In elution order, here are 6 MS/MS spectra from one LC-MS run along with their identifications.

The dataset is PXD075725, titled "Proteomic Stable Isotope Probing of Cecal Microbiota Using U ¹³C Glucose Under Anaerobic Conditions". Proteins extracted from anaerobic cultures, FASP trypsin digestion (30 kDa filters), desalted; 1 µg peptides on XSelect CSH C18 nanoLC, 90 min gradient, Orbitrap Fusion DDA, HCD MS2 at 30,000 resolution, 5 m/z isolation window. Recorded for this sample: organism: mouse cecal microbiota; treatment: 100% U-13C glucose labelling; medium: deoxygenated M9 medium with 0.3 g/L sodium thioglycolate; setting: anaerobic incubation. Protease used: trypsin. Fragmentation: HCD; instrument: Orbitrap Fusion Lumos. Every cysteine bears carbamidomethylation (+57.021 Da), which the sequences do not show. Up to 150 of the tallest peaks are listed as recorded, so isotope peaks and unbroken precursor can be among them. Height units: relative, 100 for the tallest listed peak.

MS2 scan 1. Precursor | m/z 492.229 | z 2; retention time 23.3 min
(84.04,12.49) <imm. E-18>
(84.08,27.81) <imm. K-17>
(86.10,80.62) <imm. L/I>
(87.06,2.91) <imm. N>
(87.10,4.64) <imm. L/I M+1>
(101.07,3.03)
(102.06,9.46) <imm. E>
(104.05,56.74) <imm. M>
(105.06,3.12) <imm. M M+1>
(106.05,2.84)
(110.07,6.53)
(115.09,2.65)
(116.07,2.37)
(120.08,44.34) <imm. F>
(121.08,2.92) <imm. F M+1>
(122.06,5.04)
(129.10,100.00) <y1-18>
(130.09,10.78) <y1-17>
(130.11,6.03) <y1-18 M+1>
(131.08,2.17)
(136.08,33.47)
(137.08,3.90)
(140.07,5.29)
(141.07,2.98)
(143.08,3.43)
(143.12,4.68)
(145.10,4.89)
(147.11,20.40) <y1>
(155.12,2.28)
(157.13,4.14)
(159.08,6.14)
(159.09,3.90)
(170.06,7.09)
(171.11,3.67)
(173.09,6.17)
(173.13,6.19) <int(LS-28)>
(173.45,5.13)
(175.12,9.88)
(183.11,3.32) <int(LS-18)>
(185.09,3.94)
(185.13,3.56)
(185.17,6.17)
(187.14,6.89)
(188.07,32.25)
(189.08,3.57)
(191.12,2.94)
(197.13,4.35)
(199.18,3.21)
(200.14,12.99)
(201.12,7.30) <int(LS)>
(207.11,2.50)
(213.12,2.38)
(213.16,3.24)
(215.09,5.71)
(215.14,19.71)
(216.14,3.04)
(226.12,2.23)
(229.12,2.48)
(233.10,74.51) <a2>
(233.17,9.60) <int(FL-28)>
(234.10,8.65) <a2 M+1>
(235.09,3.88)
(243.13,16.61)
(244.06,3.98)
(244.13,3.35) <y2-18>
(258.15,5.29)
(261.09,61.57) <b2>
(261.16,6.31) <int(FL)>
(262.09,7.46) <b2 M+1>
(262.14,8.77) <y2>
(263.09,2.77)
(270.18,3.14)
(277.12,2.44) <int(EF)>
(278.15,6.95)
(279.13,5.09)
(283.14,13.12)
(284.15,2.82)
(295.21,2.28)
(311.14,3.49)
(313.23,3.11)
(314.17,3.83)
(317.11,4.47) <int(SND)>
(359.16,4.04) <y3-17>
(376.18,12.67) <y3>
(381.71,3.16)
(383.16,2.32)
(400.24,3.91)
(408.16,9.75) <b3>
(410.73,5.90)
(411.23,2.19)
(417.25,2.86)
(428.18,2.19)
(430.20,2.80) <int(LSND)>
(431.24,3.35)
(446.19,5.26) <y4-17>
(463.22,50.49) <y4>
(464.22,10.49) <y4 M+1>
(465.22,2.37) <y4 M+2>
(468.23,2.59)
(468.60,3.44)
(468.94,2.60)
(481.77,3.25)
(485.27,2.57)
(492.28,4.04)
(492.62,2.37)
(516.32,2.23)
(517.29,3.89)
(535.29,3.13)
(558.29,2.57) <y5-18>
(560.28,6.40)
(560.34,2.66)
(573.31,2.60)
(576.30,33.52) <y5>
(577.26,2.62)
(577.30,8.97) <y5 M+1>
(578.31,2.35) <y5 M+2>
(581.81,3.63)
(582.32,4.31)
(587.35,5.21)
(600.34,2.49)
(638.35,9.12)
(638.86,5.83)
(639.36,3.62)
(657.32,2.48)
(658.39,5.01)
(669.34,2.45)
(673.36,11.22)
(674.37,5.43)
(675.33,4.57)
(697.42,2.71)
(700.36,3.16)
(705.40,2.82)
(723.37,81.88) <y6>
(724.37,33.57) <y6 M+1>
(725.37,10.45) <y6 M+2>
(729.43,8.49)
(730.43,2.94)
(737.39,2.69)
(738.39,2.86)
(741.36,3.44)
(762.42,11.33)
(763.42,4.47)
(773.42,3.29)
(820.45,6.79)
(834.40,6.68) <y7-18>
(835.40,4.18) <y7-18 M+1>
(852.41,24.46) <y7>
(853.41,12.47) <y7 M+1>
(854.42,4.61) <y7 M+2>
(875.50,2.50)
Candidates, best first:
#1 MEFLSNDK	0.99

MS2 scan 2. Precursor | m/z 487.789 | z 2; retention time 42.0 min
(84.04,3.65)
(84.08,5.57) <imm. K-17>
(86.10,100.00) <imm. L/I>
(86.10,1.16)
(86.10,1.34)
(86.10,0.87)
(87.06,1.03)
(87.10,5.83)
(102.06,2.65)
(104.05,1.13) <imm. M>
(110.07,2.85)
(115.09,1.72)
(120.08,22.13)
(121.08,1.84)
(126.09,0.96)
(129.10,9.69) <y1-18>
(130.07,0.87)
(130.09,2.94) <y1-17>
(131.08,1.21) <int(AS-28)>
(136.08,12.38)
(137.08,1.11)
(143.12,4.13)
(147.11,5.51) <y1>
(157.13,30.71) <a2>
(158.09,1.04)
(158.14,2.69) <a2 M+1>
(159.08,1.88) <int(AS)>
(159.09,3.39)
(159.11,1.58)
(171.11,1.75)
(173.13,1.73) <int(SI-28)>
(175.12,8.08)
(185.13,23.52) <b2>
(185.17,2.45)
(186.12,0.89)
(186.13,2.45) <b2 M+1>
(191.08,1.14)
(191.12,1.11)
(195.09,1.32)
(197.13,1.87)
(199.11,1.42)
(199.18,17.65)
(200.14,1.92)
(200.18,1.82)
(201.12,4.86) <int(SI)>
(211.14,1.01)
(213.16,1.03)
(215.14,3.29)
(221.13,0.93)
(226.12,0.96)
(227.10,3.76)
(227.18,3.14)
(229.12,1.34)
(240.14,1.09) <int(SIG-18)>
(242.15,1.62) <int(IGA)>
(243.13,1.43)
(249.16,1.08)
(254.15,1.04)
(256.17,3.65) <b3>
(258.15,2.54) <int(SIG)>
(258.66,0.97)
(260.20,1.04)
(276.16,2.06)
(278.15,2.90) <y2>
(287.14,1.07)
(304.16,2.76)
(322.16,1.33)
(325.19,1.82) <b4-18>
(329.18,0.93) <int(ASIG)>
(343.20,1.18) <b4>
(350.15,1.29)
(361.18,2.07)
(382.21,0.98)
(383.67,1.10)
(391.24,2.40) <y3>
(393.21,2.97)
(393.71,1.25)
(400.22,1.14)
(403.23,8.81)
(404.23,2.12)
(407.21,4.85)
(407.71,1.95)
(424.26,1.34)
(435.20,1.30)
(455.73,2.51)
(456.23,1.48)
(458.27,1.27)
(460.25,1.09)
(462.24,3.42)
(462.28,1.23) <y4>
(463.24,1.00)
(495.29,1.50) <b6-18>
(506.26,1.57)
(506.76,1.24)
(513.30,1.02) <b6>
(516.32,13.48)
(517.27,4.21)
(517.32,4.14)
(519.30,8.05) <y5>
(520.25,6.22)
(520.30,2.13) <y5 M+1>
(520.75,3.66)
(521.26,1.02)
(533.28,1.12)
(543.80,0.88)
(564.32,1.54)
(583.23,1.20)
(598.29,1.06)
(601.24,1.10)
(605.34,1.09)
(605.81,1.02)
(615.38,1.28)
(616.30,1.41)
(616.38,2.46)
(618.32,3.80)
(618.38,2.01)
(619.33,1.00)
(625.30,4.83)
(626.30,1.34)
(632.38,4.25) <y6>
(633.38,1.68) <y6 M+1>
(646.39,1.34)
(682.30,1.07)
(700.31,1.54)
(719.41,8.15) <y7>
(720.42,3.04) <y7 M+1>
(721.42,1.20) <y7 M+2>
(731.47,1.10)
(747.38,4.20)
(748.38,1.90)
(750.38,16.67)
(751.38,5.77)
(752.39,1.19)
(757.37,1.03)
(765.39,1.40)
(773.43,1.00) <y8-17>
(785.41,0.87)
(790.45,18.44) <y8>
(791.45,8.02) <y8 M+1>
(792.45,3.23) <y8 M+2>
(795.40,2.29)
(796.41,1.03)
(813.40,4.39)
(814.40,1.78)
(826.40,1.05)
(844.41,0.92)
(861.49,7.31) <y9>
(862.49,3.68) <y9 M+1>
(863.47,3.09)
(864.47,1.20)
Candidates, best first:
#1 LAASIGALMK	0.99
Looks chimeric with: VAHREGYPEIGLYWEK (4+, m/z 487.50): b2 171.11, y2 276.16, y3 462.24, y4 625.30, y6 795.40, b7 813.40

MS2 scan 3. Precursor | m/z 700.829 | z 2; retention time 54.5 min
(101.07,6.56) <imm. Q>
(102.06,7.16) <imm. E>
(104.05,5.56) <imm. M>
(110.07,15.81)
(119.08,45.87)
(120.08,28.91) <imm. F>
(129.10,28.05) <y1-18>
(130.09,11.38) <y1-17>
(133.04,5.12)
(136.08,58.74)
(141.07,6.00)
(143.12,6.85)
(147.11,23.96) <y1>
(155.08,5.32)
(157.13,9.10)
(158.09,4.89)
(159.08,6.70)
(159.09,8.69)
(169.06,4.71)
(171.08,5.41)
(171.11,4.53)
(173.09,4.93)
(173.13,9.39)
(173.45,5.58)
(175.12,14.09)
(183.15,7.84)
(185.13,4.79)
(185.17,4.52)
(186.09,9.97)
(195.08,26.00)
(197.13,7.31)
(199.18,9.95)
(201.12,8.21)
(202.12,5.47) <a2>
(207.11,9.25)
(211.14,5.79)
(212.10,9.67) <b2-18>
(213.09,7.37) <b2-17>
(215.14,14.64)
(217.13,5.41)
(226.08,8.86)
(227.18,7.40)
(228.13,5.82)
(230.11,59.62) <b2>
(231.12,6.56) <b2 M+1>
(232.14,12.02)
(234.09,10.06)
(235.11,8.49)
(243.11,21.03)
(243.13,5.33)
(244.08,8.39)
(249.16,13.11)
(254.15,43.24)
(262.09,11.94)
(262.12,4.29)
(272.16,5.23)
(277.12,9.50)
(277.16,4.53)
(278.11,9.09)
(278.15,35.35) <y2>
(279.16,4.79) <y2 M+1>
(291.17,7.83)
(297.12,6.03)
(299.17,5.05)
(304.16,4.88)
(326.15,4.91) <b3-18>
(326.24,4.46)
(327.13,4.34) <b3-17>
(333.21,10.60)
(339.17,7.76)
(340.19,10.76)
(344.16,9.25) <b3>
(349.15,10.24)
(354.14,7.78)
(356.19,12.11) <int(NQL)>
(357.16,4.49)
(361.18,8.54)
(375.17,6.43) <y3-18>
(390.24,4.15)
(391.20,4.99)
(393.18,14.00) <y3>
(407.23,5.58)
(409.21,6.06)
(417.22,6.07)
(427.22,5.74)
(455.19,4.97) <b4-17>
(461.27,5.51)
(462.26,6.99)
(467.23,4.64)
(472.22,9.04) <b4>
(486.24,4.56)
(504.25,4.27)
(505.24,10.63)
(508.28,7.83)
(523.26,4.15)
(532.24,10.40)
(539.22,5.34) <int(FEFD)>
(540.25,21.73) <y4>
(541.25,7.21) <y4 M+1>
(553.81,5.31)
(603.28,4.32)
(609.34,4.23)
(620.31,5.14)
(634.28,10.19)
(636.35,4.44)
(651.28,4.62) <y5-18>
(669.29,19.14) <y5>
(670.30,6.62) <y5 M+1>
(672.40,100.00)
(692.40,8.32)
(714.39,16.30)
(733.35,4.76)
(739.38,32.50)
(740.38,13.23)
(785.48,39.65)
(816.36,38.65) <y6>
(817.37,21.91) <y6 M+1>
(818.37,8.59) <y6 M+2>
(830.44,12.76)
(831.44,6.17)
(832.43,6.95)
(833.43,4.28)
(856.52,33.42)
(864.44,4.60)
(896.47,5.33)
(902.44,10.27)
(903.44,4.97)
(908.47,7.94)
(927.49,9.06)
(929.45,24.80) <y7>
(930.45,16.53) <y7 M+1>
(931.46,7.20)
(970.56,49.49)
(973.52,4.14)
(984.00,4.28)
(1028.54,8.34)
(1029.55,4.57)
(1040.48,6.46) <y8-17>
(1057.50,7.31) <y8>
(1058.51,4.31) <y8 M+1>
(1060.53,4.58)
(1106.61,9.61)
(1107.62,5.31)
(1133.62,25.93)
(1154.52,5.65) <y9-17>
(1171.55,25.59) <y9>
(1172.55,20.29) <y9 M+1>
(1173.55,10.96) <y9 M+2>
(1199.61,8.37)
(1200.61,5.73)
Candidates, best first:
#1 TQNQLFEFDMK	0.99
Looks chimeric with: ARPEIGDYPFTTIHPNVGVVETGDGR (4+, m/z 700.10): y1 175.12, y2 232.14, y5 505.24, y6 634.28, y7 733.35, b7 739.38, b8 902.44, y12 1199.61

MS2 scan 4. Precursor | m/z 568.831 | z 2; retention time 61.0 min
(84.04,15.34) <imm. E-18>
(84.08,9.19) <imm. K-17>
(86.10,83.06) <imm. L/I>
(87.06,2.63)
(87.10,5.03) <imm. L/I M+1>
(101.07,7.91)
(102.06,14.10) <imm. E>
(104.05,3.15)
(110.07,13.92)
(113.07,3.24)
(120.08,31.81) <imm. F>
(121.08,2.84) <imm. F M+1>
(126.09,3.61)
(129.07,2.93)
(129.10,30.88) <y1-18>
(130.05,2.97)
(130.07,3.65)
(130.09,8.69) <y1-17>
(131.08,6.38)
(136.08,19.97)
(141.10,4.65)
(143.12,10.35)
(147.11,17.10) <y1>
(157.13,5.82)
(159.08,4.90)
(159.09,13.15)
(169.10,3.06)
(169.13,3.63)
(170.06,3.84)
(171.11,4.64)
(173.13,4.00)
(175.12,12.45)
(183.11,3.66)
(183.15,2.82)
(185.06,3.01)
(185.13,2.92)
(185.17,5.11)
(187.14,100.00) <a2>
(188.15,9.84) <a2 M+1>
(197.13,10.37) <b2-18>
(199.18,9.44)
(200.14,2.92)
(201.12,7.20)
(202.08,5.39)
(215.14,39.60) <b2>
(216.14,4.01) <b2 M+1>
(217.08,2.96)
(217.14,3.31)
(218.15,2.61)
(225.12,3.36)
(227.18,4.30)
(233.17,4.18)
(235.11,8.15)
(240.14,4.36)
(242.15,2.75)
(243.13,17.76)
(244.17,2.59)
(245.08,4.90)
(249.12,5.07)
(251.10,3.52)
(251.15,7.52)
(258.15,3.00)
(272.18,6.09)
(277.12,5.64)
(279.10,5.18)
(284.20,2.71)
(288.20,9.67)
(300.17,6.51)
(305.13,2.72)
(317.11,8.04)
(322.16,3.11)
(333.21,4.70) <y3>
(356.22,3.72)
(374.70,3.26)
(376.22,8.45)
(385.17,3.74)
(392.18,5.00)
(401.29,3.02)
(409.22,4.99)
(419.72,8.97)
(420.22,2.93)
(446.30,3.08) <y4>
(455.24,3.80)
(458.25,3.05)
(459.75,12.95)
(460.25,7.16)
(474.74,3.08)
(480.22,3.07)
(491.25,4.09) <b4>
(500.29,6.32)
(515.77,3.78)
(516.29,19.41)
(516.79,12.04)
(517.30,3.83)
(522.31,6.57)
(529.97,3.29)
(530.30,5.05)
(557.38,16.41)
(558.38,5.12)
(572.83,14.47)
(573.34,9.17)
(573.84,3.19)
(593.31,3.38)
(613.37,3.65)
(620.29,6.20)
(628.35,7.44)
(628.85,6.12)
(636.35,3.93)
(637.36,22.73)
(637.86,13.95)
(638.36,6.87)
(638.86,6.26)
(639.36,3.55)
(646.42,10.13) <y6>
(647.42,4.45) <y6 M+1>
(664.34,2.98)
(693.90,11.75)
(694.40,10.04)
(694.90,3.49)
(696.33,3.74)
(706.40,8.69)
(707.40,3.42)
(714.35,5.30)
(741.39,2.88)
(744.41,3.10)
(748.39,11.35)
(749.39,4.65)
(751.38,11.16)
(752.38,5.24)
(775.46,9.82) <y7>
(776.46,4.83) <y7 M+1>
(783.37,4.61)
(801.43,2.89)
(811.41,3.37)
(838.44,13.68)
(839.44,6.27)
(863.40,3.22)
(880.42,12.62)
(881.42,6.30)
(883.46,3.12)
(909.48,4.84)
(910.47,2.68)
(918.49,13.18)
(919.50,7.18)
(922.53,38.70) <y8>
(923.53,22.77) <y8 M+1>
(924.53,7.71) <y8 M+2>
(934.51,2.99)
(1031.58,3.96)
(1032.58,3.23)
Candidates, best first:
#1 TIFETVLSVK	0.99

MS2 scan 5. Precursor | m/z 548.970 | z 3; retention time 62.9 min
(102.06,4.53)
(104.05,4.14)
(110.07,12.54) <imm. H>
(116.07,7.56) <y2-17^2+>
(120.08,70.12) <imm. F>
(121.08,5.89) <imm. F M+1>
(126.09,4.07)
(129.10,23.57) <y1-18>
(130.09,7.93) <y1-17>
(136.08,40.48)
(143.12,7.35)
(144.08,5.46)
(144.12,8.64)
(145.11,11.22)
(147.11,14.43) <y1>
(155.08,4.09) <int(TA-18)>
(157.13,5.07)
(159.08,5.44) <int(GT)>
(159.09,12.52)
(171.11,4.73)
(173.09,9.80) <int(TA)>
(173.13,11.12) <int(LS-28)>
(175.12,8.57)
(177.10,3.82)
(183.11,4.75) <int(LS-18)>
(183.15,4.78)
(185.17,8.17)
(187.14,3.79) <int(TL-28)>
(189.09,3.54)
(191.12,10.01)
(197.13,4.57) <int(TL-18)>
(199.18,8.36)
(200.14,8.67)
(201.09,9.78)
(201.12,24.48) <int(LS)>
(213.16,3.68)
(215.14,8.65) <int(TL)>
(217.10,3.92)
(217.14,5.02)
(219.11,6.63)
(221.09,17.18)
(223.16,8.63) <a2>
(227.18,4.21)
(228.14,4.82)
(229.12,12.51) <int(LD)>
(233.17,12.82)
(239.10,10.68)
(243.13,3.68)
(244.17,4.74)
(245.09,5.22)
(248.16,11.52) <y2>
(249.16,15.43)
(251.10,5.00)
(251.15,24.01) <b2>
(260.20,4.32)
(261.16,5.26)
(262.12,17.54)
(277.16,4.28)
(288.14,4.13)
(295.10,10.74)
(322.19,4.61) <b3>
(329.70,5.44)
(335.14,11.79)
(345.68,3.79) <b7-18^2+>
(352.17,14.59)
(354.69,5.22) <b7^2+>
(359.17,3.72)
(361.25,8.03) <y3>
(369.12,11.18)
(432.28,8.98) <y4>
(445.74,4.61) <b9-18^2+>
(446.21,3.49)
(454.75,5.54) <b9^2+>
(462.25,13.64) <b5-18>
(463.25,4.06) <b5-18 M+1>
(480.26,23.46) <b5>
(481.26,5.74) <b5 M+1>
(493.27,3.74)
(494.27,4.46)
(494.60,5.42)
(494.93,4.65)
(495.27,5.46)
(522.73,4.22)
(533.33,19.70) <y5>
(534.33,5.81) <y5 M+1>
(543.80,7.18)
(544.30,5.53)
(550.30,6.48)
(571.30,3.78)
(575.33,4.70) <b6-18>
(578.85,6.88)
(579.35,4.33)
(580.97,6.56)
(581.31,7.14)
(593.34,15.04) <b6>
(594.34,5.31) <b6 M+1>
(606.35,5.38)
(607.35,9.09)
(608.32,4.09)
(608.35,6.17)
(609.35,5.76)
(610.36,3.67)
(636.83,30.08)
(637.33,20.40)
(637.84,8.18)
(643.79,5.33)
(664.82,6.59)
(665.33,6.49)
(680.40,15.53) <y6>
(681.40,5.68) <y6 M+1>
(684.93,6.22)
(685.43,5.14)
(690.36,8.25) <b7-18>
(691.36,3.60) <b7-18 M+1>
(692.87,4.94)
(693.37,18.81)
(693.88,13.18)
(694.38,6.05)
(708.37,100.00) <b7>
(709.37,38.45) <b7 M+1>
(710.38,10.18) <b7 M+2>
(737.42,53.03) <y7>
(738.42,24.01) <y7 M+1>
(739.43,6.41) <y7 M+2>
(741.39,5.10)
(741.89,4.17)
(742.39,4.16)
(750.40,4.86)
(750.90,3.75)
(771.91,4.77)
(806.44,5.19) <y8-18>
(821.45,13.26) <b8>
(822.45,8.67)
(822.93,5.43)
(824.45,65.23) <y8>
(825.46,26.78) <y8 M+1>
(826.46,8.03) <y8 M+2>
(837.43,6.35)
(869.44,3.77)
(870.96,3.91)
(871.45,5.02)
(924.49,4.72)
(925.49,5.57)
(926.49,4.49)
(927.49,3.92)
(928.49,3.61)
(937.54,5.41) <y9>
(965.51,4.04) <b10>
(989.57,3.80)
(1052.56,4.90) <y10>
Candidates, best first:
#1 HLAGTLDLSGFTALTK	0.99

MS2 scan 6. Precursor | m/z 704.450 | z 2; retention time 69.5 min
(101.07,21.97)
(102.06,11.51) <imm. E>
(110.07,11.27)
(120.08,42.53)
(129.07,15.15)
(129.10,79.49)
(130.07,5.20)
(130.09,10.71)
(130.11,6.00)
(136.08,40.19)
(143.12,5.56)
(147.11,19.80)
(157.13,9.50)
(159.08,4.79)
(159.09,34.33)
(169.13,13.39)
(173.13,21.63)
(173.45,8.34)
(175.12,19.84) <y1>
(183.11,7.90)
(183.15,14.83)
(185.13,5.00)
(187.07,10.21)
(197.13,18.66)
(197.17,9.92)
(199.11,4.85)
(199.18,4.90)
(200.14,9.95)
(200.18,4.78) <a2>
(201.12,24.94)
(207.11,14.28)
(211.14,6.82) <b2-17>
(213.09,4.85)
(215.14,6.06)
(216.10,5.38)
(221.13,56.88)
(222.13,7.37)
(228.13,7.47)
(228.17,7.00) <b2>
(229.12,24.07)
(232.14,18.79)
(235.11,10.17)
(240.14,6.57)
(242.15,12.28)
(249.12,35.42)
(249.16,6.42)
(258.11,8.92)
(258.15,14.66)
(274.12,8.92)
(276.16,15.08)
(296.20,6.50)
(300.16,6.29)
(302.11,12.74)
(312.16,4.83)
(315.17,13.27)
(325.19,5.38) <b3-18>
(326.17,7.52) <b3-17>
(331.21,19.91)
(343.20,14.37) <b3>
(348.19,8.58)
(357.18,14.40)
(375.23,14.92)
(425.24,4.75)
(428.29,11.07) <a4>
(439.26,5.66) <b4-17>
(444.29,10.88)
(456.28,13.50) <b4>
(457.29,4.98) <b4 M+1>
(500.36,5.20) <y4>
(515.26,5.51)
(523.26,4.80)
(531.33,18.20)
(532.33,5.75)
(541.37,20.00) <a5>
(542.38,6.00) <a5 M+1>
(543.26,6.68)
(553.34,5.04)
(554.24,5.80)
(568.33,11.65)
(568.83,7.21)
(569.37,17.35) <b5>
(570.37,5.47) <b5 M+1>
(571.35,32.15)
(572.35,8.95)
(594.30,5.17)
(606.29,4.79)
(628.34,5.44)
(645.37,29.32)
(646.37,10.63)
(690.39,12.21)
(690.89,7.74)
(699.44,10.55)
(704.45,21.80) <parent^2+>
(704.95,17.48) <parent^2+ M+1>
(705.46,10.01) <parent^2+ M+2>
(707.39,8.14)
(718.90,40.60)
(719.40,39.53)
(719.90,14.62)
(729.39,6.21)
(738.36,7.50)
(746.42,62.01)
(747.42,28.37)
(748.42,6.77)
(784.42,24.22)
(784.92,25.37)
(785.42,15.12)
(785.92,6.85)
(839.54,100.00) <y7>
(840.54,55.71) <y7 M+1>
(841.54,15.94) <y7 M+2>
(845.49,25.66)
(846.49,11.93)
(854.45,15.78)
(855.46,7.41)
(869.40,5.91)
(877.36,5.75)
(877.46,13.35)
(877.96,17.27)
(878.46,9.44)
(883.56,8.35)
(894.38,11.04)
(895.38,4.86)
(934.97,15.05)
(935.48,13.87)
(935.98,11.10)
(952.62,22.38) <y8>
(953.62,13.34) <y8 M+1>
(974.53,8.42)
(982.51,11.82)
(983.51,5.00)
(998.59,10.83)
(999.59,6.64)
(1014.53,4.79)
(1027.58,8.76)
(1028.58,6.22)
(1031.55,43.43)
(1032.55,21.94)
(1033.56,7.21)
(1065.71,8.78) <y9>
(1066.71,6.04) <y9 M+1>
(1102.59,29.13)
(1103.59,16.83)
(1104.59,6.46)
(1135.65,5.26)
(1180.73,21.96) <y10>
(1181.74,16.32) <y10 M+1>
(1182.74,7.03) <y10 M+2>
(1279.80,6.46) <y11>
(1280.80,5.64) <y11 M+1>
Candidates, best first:
#1 KVDIIPLEVIIR	0.99
Looks chimeric with: TFVSNGCQIAGEVTNSIVGR (3+, m/z 703.68): y2 232.14, b2 249.12, y3 331.21, b3 348.19, y4 444.29, y5 531.33, b6 606.29, y6 645.37, y7 746.42, y8 845.49, b8 894.38, y9 974.53, y10 1031.55, y11 1102.59